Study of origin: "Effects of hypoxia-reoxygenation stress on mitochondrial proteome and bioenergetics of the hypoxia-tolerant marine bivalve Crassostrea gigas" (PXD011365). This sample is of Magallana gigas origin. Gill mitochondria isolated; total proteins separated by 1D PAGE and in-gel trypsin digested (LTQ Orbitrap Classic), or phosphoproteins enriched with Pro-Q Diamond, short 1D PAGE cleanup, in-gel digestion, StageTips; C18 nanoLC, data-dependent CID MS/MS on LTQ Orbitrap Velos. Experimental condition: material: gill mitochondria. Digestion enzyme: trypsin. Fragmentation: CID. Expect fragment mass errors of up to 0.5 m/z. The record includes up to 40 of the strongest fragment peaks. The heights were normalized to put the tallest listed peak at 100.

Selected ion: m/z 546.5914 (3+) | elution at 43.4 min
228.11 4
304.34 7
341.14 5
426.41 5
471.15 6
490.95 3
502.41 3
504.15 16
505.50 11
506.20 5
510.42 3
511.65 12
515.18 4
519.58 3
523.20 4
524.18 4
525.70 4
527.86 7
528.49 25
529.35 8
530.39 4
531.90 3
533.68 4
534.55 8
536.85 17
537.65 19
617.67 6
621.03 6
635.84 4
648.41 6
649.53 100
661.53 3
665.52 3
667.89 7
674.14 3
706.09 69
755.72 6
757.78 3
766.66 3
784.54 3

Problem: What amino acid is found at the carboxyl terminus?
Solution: Arginine [R].

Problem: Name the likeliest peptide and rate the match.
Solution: AGVLGM(ox)LEEM(ox)RDER - 99%

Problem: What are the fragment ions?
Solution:
| m/z | ion |
|---|---|
| 649.53 | y(10)(2+) |
| 706.09 | y(11)(2+) |
| 504.15 | y(12)(3+) |
| 228.11 | b(3) |
| 341.14 | b(4) |
| 667.89 | b(12)(2+) |